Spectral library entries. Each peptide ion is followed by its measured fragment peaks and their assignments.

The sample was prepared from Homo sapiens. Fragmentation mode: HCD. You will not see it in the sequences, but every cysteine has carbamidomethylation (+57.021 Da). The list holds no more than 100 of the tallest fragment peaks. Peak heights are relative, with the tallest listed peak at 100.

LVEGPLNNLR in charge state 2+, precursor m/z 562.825
(84.045, 8) "E-H2O immonium"
(84.081, 6)
(86.097, 100) "L/I immonium"
(87.056, 3) "N immonium"
(89.098, 3)
(101.071, 5)
(102.055, 6) "E immonium"
(104.053, 3)
(110.071, 15)
(115.087, 1)
(120.081, 12)
(127.087, 1) "int. GP-CO"
(129.066, 1)
(129.102, 8)
(130.086, 3)
(133.043, 2)
(135.122, 6)
(136.076, 17)
(143.118, 4)
(147.112, 7)
(153.133, 6)
(155.081, 2) "int. GP"
(157.097, 2)
(159.091, 1)
(161.092, 1)
(171.113, 4)
(173.092, 1)
(173.127, 8)
(175.106, 1)
(175.119, 7) "y1"
(181.097, 1)
(181.139, 3)
(183.149, 1) "int. PL-CO"
(185.092, 2)
(185.165, 48) "a2"
(189.087, 1)
(197.128, 2)
(199.107, 3)
(199.180, 5)
(201.122, 6) "int. VE-CO"
(211.144, 1) "int. PL"
(212.102, 1)
(213.087, 2)
(213.159, 18) "b2"
(215.139, 2)
(218.150, 1)
(223.154, 1)
(227.103, 2)
(227.175, 2)
(229.118, 2) "int. VE"
(235.120, 1)
(243.475, 2)
(246.182, 3)
(251.149, 2)
(263.138, 2)
(266.114, 4)
(267.108, 1)
(278.190, 5)
(284.197, 3)
(288.203, 11) "y2"
(300.201, 10)
(333.191, 4)
(335.137, 3)
(338.094, 2)
(347.237, 3)
(353.221, 1)
(363.716, 7) "y6^2"
(392.226, 2) "y7^2"
(395.112, 3)
(399.221, 1) "b4"
(402.245, 4) "y3"
(462.790, 1)
(508.197, 1)
(516.289, 6) "y4"
(545.269, 4)
(554.305, 4) "precursor-NH3^2"
(572.263, 1)
(593.589, 1)
(597.335, 2)
(601.786, 2)
(602.281, 2)
(608.273, 1)
(625.800, 2)
(629.370, 3) "y5"
(639.297, 1)
(659.308, 4)
(699.809, 1)
(701.369, 4)
(726.428, 8) "y6"
(733.555, 3)
(735.805, 4)
(748.322, 4)
(783.448, 25) "y7"
(787.377, 1)
(833.388, 1)
(894.474, 4) "y8-H2O"
(895.462, 1) "y8-NH3"
(912.489, 44) "y8"
(925.453, 3)
(1011.541, 4)
Conf.: very high, 99%

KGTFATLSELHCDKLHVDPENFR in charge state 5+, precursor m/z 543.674
(187.144, 31)
(189.087, 8)
(191.117, 10)
(199.180, 79)
(201.123, 10)
(215.139, 5)
(217.082, 17)
(219.113, 4)
(226.118, 7)
(226.154, 9)
(227.175, 56)
(234.124, 5)
(244.166, 33)
(251.150, 12)
(270.145, 3) "b3-NH3"
(280.662, 4)
(287.171, 4) "b3"
(288.134, 10)
(292.130, 4)
(312.154, 7) "int. VDP"
(328.694, 8)
(331.666, 11) "y5^2"
(339.183, 5)
(340.258, 7)
(345.158, 4)
(351.204, 5) "b7-H2O^2"
(352.160, 4) "int. HVD"
(395.715, 11)
(396.180, 5)
(434.241, 16) "b4"
(436.231, 20) "y3"
(439.225, 41)
(442.255, 3)
(450.770, 13)
(467.230, 4)
(477.287, 4)
(487.267, 9) "b5-H2O"
(503.237, 11)
(505.277, 18) "b5"
(507.244, 9) "y8^2"
(556.265, 11) "y13^3"
(559.778, 9)
(560.767, 12)
(564.322, 4)
(571.294, 8)
(588.316, 20) "b6-H2O"
(596.302, 5)
(606.323, 14) "b6"
(610.303, 8)
(617.804, 4)
(624.303, 3)
(633.320, 25)
(636.298, 4)
(645.307, 4) "y5-NH3"
(654.307, 11)
(657.370, 5)
(659.330, 9)
(660.307, 4)
(662.325, 100) "y5"
(665.980, 15) "y16^3"
(666.317, 28) "y16^3 13C"
(667.306, 17)
(668.320, 19)
(677.362, 59)
(693.370, 4)
(701.404, 13) "b7-H2O"
(703.678, 4) "y17^3"
(704.012, 11)
(704.358, 4)
(708.363, 4)
(709.012, 18)
(712.343, 11)
(723.356, 8)
(724.855, 8)
(726.362, 4)
(729.407, 8)
(746.399, 20)
(765.365, 14) "y12^2"
(772.432, 17)
(777.352, 24) "y6"
(780.383, 15)
(790.419, 29)
(791.432, 15)
(792.388, 18)
(806.441, 3) "b8"
(825.439, 3)
(833.891, 9) "y13^2"
(843.444, 5)
(859.490, 15)
(863.424, 59)
(868.402, 9)
(870.385, 3)
(876.419, 15) "y7"
(877.437, 31)
(887.462, 10)
(905.451, 10) "precursor^3"
(976.503, 5)
(1005.457, 4)
(1013.478, 10) "y8"
(1334.613, 4)
Conf.: very high, 99%

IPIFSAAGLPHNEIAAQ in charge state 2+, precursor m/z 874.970
(120.082, 7) "F immonium"
(129.103, 6)
(130.051, 9) "y1-NH3"
(136.076, 19)
(147.077, 40) "y1"
(175.120, 6)
(183.150, 57) "a2"
(201.088, 7) "y2-NH3"
(211.145, 100) "b2"
(218.115, 26) "y2"
(235.120, 7) "int. PH"
(289.153, 12) "y3"
(324.230, 27) "b3"
(349.164, 8) "int. PHN"
(357.179, 4) "int. NEI"
(358.215, 36) "int. PIF"
(360.197, 16)
(427.235, 8)
(443.304, 15) "a4"
(445.247, 15) "int. PIFS"
(471.300, 21) "b4"
(478.207, 22) "int. PHNE"
(498.274, 15)
(516.286, 12) "int. PIFSA"
(540.317, 4) "b5-H2O"
(552.815, 4) "b11^2"
(558.333, 12) "b5"
(559.325, 6)
(563.297, 4)
(569.310, 7)
(587.321, 20) "int. PIFSAA"
(591.291, 24) "int. PHNEI"
(609.835, 10) "b12^2"
(611.360, 7) "b6-H2O"
(617.818, 19)
(618.321, 20)
(629.364, 8) "b6"
(644.341, 11)
(648.313, 8)
(660.368, 16)
(662.330, 23) "int. PHNEIA"
(665.356, 6) "b13-H2O^2"
(674.359, 76) "b13^2"
(700.405, 13) "b7"
(709.881, 19)
(716.907, 7)
(717.399, 10)
(719.862, 14)
(720.374, 12)
(722.393, 8) "b14-NH3^2"
(729.430, 7) "a8"
(730.905, 28) "b14^2"
(731.404, 31) "b14^2 13C"
(733.365, 24)
(739.413, 7) "b8-H2O"
(745.394, 10)
(757.428, 33) "b8"
(761.403, 7) "y15-NH3^2"
(766.418, 26) "b15^2"
(790.433, 17)
(801.942, 11) "b16^2"
(818.432, 8) "y16^2"
(818.934, 10) "y16^2 13C"
(824.392, 9)
(832.435, 17)
(842.516, 6) "a9"
(861.426, 7) "y8-H2O"
(862.418, 9) "y8-NH3"
(870.510, 24) "b9"
(877.421, 9)
(879.437, 90) "y8"
(889.501, 11)
(903.474, 19)
(937.470, 10)
(974.504, 17) "y9-H2O"
(990.505, 11)
(992.523, 8) "y9"
(1024.496, 7)
(1049.540, 31) "y10"
(1061.546, 8)
(1062.549, 8)
(1080.570, 8)
(1120.577, 27) "y11"
(1132.579, 11)
(1137.582, 11)
(1157.575, 13)
(1158.549, 9)
(1191.616, 20) "y12"
(1208.604, 11)
(1250.674, 5)
(1261.627, 7) "y13-NH3"
(1278.649, 29) "y13"
(1279.654, 35) "y13 13C"
(1321.670, 5)
(1347.712, 15) "b13"
(1425.726, 42) "y14"
(1460.793, 10) "b14"
(1531.823, 9) "b15"
(1532.842, 11)
(1538.806, 13) "y15"
Conf.: very high, 99%

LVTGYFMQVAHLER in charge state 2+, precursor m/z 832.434
(110.071, 17) "H immonium"
(117.744, 3)
(120.081, 37) "F immonium"
(129.102, 7)
(136.075, 73) "Y immonium"
(141.102, 4)
(159.076, 4) "int. TG"
(159.494, 3)
(175.118, 36) "y1"
(183.112, 4) "int. VT-H2O"
(185.165, 100) "a2"
(197.128, 6)
(200.139, 7) "int. QV-CO"
(201.123, 16) "int. VT"
(213.159, 57) "b2"
(225.123, 3)
(228.134, 4) "int. QV"
(240.134, 6) "int. VTG-H2O"
(244.165, 7)
(251.150, 15) "int. HL"
(254.151, 4)
(258.144, 5) "int. VTG"
(260.106, 4) "int. MQ"
(272.159, 6)
(279.113, 4) "int. FM"
(283.142, 5) "int. YF-CO"
(303.207, 5)
(304.160, 14) "y2"
(311.137, 4) "int. YF"
(314.207, 7) "b3"
(318.145, 5)
(322.140, 44) "int. TGY"
(322.179, 4)
(331.198, 12)
(353.217, 13) "b4-H2O"
(355.065, 3)
(368.159, 6) "int. GYF"
(371.229, 5) "b4"
(376.184, 4)
(393.213, 4)
(398.216, 16)
(417.244, 18) "y3"
(435.221, 7)
(441.210, 5)
(464.768, 4)
(469.205, 16) "int. TGYF"
(506.297, 5) "a5"
(534.287, 4) "b5"
(537.272, 4) "y4-NH3"
(554.303, 43) "y4"
(565.792, 4) "y9^2"
(566.291, 5) "y9^2 13C"
(600.251, 4)
(625.339, 70) "y5"
(647.318, 4) "y10^2"
(675.831, 11) "y11^2"
(718.341, 5)
(724.410, 41) "y6"
(726.346, 22) "y12^2"
(726.858, 14)
(743.431, 4)
(823.928, 4) "precursor-NH3^2"
(835.438, 7) "y7-NH3"
(852.466, 54) "y7"
(888.422, 4)
(944.500, 4)
(983.508, 62) "y8"
(1033.296, 4)
(1113.553, 11) "y9-NH3"
(1128.967, 4)
(1130.574, 70) "y9"
(1293.625, 15) "y10"
(1350.649, 24) "y11"
(1351.671, 28)
(1352.654, 6)
(1426.704, 3)
(1451.710, 53) "y12"
(1454.673, 6)
(1509.533, 4)
Conf.: very high, 99%